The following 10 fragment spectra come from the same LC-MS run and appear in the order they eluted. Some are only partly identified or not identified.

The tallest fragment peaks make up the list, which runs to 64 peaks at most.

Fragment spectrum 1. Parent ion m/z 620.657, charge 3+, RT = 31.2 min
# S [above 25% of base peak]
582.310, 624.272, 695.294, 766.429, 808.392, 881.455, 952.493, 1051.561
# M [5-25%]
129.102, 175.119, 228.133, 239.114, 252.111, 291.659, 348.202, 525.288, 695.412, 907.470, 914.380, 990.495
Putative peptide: HTAEQGALVADALGHNVR selected as M+1
Certainty: very high
PTMs: none
Calculated monoisotopic mass: 1857.9446 Da
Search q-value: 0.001
Order taken from the database: H1-T2, A3-G6, A7-L8, H15-V17
Peaks accounted for:
* 175.119 = y1
* 525.288 = y4
* 582.310 = y5
* 291.659 = y5^2
* 348.202 = y6^2
* 766.429 = y7
* 881.455 = y8
* 952.493 = y9
* 1051.561 = y10
* 239.114 = b2
* 624.272 = b6
* 808.392 = b8
* 907.470 = b9

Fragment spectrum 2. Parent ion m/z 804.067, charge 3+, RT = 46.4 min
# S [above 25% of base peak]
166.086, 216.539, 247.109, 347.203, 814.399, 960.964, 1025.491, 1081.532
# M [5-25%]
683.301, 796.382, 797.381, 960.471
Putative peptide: VM[Oxidation]LETGSTFILDRDPTPGDATR selected as M+2
Certainty: low
Peaks accounted for:
* 347.203 = y3
* 814.399 = y8
* 960.471 = y18^2
* 1081.532 = y20^2
* 247.109 = b2
* 797.381 = prec-18^3

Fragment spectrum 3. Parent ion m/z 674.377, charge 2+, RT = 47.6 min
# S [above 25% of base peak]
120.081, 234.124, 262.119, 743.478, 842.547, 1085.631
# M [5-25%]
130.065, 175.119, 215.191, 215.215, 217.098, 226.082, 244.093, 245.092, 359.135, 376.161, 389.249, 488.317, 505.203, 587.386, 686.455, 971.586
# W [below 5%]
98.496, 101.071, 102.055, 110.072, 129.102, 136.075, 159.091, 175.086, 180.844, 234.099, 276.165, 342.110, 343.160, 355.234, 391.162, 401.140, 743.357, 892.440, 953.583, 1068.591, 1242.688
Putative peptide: NFNEVGVVVITR selected as M+1
Certainty: very high
PTMs: none
Calculated monoisotopic mass: 1345.7354 Da
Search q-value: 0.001
Order taken from the database: N1-F2
Peaks accounted for:
* 175.119 = y1
* 276.165 = y2
* 389.249 = y3
* 488.317 = y4
* 587.386 = y5
* 686.455 = y6
* 743.478 = y7
* 842.547 = y8
* 971.586 = y9
* 1085.631 = y10
* 262.119 = b2
* 376.161 = b3
* 505.203 = b4
* 953.583 = y9-18
* 1068.591 = y10-17
* 245.092 = b2-17
* 359.135 = b3-17
* 234.124 = a2
* 226.082 = internal NE-18
* 244.093 = internal NE
* 343.160 = internal NEV
* 355.234 = internal VGVV
* 391.162 = internal FNE
* 102.055 = imm(E)
* 120.081 = imm(F)

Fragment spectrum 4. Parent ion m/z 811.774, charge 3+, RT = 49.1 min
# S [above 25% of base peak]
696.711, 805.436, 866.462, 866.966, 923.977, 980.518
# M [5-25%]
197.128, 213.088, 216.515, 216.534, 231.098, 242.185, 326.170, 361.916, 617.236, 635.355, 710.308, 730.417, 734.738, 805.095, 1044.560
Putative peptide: ETLKLDGSESFTIQNVAGLRPR selected as M+2
Certainty: low
Peaks accounted for:
* 866.462 = y16^2
* 923.977 = y17^2
* 980.518 = y18^2
* 1044.560 = y19^2
* 696.711 = y19^3
* 231.098 = b2
* 213.088 = b2-18
* 326.170 = b3-18
* 805.095 = prec-18^3
* 805.436 = prec-17^3
* 242.185 = internal LK
* 866.966 = y16^2+i

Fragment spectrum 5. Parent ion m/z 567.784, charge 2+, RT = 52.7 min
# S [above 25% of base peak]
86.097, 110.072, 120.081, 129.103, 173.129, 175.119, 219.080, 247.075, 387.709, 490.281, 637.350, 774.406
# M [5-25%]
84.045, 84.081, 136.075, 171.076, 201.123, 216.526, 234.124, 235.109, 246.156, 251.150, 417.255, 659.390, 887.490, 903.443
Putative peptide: DMLHFMIAR selected as M+1
Certainty: very high
PTMs: none
Calculated monoisotopic mass: 1132.5522 Da
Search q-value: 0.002
Order taken from the database: D1-M2, M6-I7
Peaks accounted for:
* 175.119 = y1
* 246.156 = y2
* 490.281 = y4
* 637.350 = y5
* 774.406 = y6
* 387.709 = y6^2
* 887.490 = y7
* 247.075 = b2
* 219.080 = a2
* 251.150 = internal LH
* 86.097 = imm(L/I)
* 110.072 = imm(H)
* 120.081 = imm(F)

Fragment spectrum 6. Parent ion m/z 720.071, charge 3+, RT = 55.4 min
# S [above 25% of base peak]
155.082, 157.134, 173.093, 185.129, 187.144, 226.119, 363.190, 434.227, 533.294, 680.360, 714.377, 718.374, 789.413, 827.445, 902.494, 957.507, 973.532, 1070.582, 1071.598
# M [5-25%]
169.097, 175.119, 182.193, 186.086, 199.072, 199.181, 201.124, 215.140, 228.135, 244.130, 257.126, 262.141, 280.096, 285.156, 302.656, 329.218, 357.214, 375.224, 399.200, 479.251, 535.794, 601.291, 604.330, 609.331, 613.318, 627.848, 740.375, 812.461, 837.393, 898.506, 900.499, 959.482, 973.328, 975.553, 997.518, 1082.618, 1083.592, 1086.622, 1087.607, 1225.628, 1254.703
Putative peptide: ATAISANKAELIAIANAVASEK selected as M+2
Certainty: very high
PTMs: none
Calculated monoisotopic mass: 2155.1848 Da
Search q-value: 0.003
Order taken from the database: A1-T2, S5-E10, S20-K22
Peaks accounted for:
* 363.190 = y3
* 434.227 = y4
* 533.294 = y5
* 604.330 = y6
* 718.374 = y7
* 789.413 = y8
* 902.494 = y9
* 973.532 = y10
* 1086.622 = y11
* 900.499 = y18^2
* 173.093 = b2
* 244.130 = b3
* 357.214 = b4
* 957.507 = b10
* 479.251 = b10^2
* 1070.582 = b11
* 535.794 = b11^2
* 1254.703 = b13
* 627.848 = b13^2
* 812.461 = b17^2
* 155.082 = b2-18
* 226.119 = b3-18
* 329.218 = a4
* 157.134 = internal AI-28
* 185.129 = internal AI
* 186.086 = internal AN
* 201.124 = internal IS
* 257.126 = internal ANA
* 285.156 = internal NAV

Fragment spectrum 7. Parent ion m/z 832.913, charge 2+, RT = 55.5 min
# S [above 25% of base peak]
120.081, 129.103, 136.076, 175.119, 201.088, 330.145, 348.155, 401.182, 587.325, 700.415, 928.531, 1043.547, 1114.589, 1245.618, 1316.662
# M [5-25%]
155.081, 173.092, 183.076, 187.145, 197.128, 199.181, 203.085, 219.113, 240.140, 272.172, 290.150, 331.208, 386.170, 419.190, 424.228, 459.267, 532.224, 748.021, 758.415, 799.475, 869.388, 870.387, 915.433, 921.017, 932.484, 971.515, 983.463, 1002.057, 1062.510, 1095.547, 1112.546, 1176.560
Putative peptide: EAFAMADEVLQQGVR selected as M+1
Certainty: very high
PTMs: none
Calculated monoisotopic mass: 1662.8036 Da
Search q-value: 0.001
Order taken from the database: E1-A2, G13-V14
Peaks accounted for:
* 175.119 = y1
* 331.208 = y3
* 459.267 = y4
* 587.325 = y5
* 700.415 = y6
* 799.475 = y7
* 928.531 = y8
* 1043.547 = y9
* 1114.589 = y10
* 1245.618 = y11
* 1316.662 = y12
* 201.088 = b2
* 348.155 = b3
* 419.190 = b4
* 183.076 = b2-18
* 330.145 = b3-18
* 401.182 = b4-18
* 532.224 = b5-18
* 173.092 = a2
* 203.085 = internal AM
* 219.113 = internal AF
* 290.150 = internal AFA
* 120.081 = imm(F)

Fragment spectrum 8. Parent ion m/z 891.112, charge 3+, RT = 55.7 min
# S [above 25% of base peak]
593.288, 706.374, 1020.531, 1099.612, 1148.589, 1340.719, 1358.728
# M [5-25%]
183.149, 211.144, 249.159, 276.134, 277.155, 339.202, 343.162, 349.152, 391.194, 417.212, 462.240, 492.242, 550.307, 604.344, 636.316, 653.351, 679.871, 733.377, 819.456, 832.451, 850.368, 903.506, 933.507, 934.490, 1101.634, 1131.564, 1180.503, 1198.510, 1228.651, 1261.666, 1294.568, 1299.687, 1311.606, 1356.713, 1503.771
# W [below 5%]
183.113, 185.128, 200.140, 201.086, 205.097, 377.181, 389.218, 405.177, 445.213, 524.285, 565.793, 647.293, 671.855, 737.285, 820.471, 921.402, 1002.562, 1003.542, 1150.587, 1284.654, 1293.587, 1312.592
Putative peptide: QGYISSGGNGYNLPLQSNLLTTSER selected as M+2
Certainty: very high
PTMs: none
Calculated monoisotopic mass: 2668.3093 Da
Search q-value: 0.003
Order taken from the database: Q1-Y3, S5-G10, Y11-N12, S23-R25
Peaks accounted for:
* 391.194 = y3
* 492.242 = y4
* 593.288 = y5
* 706.374 = y6
* 819.456 = y7
* 933.507 = y8
* 1020.531 = y9
* 1148.589 = y10
* 1261.666 = y11
* 1358.728 = y12
* 679.871 = y12^2
* 349.152 = b3
* 462.240 = b4
* 921.402 = b10
* 1198.510 = b12
* 1311.606 = b13
* 1131.564 = y10-17
* 565.793 = y10-18^2
* 1340.719 = y12-18
* 445.213 = b4-17
* 1180.503 = b12-18
* 1293.587 = b13-18
* 1294.568 = b13-17
* 183.149 = internal LP-28
* 211.144 = internal LP
* 249.159 = internal YI-28
* 277.155 = internal YI
* 339.202 = internal PLQ

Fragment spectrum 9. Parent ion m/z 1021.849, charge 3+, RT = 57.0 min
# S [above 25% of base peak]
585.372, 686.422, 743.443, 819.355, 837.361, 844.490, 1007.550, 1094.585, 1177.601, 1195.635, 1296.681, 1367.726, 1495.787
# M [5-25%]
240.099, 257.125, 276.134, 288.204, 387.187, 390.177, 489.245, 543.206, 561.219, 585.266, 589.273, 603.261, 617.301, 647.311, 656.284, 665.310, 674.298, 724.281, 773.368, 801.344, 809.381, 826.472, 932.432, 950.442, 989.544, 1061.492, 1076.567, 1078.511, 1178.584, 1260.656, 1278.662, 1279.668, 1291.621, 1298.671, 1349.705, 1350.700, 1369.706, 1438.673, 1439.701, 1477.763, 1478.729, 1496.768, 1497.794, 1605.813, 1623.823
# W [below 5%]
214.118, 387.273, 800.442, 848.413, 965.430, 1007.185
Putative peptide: IGDTSEAYLQVNFQQATTSYTGTPTVIR selected as M+2
Certainty: very high
PTMs: none
Calculated monoisotopic mass: 3060.5040 Da
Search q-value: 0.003
Order taken from the database: I1-T4, S5-E6, V11-N12, P24-T25, I27-R28
Peaks accounted for:
* 288.204 = y2
* 387.273 = y3
* 585.372 = y5
* 686.422 = y6
* 743.443 = y7
* 844.490 = y8
* 1007.550 = y9
* 1094.585 = y10
* 1195.635 = y11
* 1296.681 = y12
* 1367.726 = y13
* 1495.787 = y14
* 1623.823 = y15
* 387.187 = b4
* 603.261 = b6
* 674.298 = b7
* 837.361 = b8
* 950.442 = b9
* 1078.511 = b10
* 1291.621 = b12
* 1438.673 = b13
* 826.472 = y8-18
* 989.544 = y9-18
* 1076.567 = y10-18
* 1278.662 = y12-18
* 1279.668 = y12-17
* 1349.705 = y13-18
* 1350.700 = y13-17
* 1477.763 = y14-18
* 1478.729 = y14-17
* 1605.813 = y15-18
* 656.284 = b7-18
* 819.355 = b8-18
* 932.432 = b9-18
* 1061.492 = b10-17
* 214.118 = internal VN
* 257.125 = internal QQ
* 276.134 = internal FQ
* 390.177 = internal NFQ
* 489.245 = internal QVNF

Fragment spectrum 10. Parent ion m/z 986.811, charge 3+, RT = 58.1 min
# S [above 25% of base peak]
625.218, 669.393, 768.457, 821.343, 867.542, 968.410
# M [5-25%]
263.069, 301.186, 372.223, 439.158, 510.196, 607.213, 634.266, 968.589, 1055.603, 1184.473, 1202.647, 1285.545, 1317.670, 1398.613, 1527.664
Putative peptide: HDDAADPVFTDTLELDM[Oxidation]STVVPSLAGPK selected as M+1
Certainty: very high
PTMs: oxidation on M17
Calculated monoisotopic mass: 2956.4012 Da
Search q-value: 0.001
Order taken from the database: H1-A4, P7-V8, T10-D11, P22-L24, G26-K28
Peaks accounted for:
* 301.186 = y3
* 372.223 = y4
* 669.393 = y7
* 768.457 = y8
* 867.542 = y9
* 968.589 = y10
* 1055.603 = y11
* 1202.647 = y12
* 1317.670 = y13
* 439.158 = b4
* 510.196 = b5
* 625.218 = b6
* 821.343 = b8
* 968.410 = b9
* 1184.473 = b11
* 1285.545 = b12
* 1398.613 = b13
* 1527.664 = b14
* 607.213 = b6-18
* 634.266 = b12-18^2
* 263.069 = internal DM[Oxidation]

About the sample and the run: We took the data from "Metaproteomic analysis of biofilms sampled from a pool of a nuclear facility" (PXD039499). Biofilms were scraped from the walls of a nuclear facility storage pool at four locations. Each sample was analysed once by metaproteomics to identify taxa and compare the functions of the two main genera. Bead-beating extraction, short SDS-PAGE band, reduction and alkylation, trypsin digestion; nanoLC on C18, 60 min gradient, Q Exactive HF data-dependent top20. Digestion was done with trypsin. Recorded on Q Exactive HF.